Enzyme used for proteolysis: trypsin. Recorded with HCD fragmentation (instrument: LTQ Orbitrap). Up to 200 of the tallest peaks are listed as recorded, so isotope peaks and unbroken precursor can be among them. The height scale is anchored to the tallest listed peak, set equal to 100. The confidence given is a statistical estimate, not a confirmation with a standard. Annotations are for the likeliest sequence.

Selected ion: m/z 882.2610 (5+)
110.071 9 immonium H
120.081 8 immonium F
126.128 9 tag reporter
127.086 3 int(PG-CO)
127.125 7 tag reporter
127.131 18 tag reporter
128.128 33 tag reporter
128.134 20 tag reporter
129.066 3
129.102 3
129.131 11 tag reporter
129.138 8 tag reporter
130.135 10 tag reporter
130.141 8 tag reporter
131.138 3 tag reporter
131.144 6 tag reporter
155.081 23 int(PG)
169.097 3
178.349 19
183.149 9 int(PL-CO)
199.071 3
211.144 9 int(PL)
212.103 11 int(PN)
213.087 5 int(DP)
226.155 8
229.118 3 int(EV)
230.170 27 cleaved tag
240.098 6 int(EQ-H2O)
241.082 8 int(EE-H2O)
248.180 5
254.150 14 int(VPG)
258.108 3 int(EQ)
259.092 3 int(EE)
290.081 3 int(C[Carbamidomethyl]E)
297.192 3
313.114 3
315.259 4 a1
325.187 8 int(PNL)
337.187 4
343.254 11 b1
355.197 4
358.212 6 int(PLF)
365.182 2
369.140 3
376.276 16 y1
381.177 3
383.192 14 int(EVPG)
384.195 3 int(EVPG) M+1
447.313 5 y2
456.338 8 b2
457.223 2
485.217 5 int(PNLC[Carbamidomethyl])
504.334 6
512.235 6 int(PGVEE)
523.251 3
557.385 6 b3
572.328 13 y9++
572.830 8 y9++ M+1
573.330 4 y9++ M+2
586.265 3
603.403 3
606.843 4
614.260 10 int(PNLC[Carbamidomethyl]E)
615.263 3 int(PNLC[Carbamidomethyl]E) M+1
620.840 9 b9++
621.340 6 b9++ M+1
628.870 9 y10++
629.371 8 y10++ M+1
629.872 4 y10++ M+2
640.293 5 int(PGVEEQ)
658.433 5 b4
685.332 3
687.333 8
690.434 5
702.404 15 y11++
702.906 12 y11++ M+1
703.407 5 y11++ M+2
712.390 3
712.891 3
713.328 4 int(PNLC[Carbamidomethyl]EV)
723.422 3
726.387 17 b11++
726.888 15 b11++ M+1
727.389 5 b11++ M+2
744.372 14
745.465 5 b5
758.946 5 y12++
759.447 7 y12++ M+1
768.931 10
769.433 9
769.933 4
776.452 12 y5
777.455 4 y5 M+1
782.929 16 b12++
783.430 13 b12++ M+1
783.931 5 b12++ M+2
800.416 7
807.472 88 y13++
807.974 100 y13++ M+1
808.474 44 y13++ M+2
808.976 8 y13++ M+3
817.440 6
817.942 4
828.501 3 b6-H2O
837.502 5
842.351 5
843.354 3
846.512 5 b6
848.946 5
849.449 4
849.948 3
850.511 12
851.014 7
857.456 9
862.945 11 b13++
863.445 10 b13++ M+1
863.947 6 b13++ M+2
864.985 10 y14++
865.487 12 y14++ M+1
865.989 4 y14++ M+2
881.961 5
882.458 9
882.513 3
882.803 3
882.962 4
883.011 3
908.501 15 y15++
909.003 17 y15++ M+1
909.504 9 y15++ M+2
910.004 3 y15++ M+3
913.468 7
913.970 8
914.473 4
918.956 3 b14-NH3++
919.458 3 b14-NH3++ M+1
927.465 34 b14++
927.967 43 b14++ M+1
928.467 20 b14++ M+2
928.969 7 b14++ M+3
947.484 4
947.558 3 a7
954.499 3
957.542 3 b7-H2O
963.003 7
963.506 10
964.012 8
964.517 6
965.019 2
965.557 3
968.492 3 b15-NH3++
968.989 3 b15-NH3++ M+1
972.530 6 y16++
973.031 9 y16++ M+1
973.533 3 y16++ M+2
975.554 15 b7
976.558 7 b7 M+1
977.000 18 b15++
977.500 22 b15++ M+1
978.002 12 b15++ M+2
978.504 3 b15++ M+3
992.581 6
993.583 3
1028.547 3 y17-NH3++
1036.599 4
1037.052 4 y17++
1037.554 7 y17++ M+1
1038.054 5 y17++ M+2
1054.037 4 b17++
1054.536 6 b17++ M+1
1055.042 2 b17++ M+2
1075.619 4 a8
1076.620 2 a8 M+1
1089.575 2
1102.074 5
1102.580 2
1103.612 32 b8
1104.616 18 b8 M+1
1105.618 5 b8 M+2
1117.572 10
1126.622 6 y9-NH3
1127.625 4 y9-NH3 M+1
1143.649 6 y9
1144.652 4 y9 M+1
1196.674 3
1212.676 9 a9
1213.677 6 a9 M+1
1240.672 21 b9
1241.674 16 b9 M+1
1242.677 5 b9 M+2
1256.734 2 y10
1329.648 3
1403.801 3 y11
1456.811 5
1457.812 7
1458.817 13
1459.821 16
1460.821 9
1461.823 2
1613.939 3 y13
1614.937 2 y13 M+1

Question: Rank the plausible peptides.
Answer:
  [TMT6plex]-LLTTSTEQHPNLC[Carbamidomethyl]EVPGVEEQSDPLFIGGPRPTMAK[TMT6plex] (very high)

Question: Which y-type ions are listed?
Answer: y1, y2, y5, y9, y10, y11, y12, y13, y14, y15, y16 and y17.

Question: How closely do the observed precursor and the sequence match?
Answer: We calculate m/z 882.2604, so the error is +0.7 ppm.